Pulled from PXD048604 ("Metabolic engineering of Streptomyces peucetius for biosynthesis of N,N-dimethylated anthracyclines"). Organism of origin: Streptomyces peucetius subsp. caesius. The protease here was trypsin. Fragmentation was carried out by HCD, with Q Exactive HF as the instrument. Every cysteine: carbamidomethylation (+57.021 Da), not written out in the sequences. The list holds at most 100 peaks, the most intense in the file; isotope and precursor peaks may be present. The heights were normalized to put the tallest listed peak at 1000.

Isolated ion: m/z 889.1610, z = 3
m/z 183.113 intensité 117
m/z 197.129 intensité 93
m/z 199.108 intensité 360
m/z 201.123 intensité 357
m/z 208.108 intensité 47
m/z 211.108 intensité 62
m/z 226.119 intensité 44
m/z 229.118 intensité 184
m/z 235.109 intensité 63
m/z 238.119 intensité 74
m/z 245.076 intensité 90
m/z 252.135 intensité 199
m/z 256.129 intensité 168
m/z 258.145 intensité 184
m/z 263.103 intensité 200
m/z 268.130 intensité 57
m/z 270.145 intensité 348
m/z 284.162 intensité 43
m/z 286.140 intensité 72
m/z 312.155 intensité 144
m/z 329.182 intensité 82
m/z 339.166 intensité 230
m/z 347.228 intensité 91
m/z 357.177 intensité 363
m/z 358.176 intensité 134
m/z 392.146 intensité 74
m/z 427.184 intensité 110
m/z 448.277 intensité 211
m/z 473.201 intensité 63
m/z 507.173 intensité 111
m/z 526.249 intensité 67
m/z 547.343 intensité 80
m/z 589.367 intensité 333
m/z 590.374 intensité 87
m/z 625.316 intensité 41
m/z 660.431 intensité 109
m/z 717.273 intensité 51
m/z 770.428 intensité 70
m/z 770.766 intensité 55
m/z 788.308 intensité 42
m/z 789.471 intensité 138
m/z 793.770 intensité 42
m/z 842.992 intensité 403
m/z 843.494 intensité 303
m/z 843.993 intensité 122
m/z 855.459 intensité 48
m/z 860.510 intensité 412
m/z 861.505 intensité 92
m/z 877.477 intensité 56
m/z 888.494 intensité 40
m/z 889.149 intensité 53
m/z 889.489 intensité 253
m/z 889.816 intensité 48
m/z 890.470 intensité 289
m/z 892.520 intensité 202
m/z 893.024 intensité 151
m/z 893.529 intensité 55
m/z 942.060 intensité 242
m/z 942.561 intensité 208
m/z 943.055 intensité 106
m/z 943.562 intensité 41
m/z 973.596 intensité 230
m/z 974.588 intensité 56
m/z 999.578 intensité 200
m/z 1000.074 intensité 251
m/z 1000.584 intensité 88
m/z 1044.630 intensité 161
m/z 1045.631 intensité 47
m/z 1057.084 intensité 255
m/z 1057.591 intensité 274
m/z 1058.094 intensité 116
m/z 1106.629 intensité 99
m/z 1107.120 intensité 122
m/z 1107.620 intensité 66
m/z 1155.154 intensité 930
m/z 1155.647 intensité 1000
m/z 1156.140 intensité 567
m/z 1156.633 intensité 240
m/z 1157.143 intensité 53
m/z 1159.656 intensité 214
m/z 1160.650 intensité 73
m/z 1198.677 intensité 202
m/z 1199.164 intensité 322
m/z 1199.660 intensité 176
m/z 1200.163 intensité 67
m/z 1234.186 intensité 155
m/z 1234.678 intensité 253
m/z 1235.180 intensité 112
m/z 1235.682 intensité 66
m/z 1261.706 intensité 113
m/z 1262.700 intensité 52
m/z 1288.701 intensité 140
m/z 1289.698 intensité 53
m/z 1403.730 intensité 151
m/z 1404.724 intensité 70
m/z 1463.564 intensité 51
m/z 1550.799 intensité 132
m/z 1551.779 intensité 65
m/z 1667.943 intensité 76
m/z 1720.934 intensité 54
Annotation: y5+ at 589.37, y11+ at 1261.71, y15++ at 842.99, y16++ at 892.52, y17++ at 942.06, y18++ at 999.58, y19++ at 1057.08, y20++ at 1106.63, y21++ at 1155.15, y22++ at 1198.68, y23++ at 1234.19, b2+ at 199.11, b3+ at 270.15, b4+ at 357.18, y15-NH3+ at 1667.94, b3-H2O+ at 252.14, b4-H2O+ at 339.17, a4+ at 329.18, int TV-H2O at 183.11, int PV at 197.13, int TV at 201.12, int DL at 229.12, int FD-CO at 235.11, int PAS-H2O at 238.12, int PAS at 256.13, int FD at 263.10, int SPV at 284.16, int PVD at 312.16, int PVDD at 427.18, int PVDDV at 526.25, int PVDDVV at 625.32, y5+ isotope at 590.37, y15++ isotope at 843.49, y15++ 2nd isotope at 843.99, y16++ isotope at 893.02, y16++ 2nd isotope at 893.53, y17++ isotope at 942.56, y17++ 2nd isotope at 943.06, y17++ 3rd isotope at 943.56, y18++ isotope at 1000.07, y18++ 2nd isotope at 1000.58, y19++ isotope at 1057.59, y19++ 2nd isotope at 1058.09, y21++ isotope at 1155.65, y21++ 2nd isotope at 1156.14, y21++ 3rd isotope at 1156.63, y23++ isotope at 1234.68, y23++ 2nd isotope at 1235.18, y23++ 3rd isotope at 1235.68, y11+ isotope at 1262.70
Ranking:
1. TPASPVDDVVPAVRPITVFDLLTSR (prob. 99%)
Modified residues: none | Molecular formula: C120H197N31O37 | Bond coverage: 11 of 24 | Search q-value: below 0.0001